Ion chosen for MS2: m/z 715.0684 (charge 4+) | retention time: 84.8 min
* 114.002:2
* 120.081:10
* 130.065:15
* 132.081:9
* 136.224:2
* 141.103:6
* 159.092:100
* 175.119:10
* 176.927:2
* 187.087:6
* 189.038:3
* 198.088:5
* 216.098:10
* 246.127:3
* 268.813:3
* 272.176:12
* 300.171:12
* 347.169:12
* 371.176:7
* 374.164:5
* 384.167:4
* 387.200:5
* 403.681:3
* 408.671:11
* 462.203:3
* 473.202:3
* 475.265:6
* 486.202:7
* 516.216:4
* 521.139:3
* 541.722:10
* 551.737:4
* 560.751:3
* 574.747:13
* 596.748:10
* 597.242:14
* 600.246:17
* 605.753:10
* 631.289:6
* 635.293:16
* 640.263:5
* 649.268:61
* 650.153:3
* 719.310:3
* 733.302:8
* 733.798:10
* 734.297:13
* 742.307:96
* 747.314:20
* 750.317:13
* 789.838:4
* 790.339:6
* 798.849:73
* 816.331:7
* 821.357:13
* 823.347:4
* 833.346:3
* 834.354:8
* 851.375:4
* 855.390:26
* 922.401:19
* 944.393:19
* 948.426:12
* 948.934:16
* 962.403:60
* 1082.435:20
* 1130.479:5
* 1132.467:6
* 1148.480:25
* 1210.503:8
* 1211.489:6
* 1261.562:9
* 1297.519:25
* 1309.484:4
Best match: C[Carbamidomethyl]PIDGGFSQWLLWSQC[Carbamidomethyl]TADC[Carbamidomethyl]KGDR [possible, 60%]; PC[Carbamidomethyl]IDGGFSQWLLWSQC[Carbamidomethyl]TADC[Carbamidomethyl]KGDR [possible, 40%]
The peaks leave doubt about the order of one residue pair.
Observed mass: 2856.244 Da
Identified fragments (best match):
Imm-F	120.08
y4+++	159.09
y1	175.12
internal SQ-H2O	198.09
internal SQ	216.10
internal WL-CO	272.18
internal WL	300.17
y3	347.17
b3	371.18
y4	475.27
b4	486.20
y9++	541.72
y10-H2O++	596.75
y10-NH3++	597.24
b6	600.25
y10++	605.75
y5	635.29
y11-H2O++	640.26
y11++	649.27
y6-NH3	733.30
y12-NH3++	733.80
y12-NH3++ isotope	734.30
y12++	742.31
b7	747.31
y6	750.32
y13-H2O++	789.84
y13-NH3++	790.34
y13++	798.85
b8-H2O	816.33
y7	821.36
b8	834.35
y14++	855.39
y8	922.40
b9-H2O	944.39
y15++	948.43
y15++ isotope	948.93
b9	962.40
y9	1082.44
b10-H2O	1130.48
b10	1148.48
y10	1210.50
b11	1261.56
y11	1297.52

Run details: The sample material stems from Lepeophtheirus salmonis. Proteins were cut into peptides with trypsin. Spectra were recorded on Orbitrap Eclipse using HCD fragmentation.